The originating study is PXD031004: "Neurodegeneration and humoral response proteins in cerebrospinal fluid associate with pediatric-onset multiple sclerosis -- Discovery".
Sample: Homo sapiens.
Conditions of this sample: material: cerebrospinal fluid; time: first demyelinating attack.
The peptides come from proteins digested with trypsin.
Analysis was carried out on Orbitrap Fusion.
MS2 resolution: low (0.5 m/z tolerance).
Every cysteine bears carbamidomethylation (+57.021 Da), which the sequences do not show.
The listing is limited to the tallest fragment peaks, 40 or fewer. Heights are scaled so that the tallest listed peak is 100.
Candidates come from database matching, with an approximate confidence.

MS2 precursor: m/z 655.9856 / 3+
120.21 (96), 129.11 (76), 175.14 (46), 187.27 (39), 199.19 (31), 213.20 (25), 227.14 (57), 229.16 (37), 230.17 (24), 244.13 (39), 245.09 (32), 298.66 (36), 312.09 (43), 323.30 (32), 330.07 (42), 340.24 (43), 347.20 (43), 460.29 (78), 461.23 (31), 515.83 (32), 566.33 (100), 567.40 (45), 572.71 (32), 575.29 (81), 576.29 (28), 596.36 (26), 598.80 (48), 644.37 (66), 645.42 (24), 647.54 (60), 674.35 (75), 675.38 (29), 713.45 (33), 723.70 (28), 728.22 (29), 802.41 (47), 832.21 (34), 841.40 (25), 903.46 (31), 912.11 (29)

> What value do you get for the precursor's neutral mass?
(m/z − 1.00728) × 3 = 1964.935 Da.

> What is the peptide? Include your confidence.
{"IDTIAADESFTQVDIGDR": "99%"}

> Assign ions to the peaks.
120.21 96 Imm-F
129.11 76 unknown
175.14 46 y1+
187.27 39 unknown
199.19 31 unknown
213.20 25 unknown
227.14 57 unknown
229.16 37 b2+
230.17 24 unknown
244.13 39 unknown
245.09 32 unknown
298.66 36 unknown
312.09 43 unknown
323.30 32 unknown
330.07 42 unknown
340.24 43 unknown
347.20 43 y3+
460.29 78 y4+
461.23 31 y4+ iso1
515.83 32 unknown
566.33 100 unknown
567.40 45 unknown
572.71 32 unknown
575.29 81 y5+
576.29 28 y5+ iso1
596.36 26 unknown
598.80 48 unknown
644.37 66 unknown
645.42 24 unknown
647.54 60 unknown
674.35 75 y6+
675.38 29 y6+ iso1
713.45 33 unknown
723.70 28 unknown
728.22 29 unknown
802.41 47 y7+
832.21 34 unknown
841.40 25 unknown
903.46 31 y8+
912.11 29 unknown

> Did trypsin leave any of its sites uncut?
None present.

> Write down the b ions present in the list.
b2.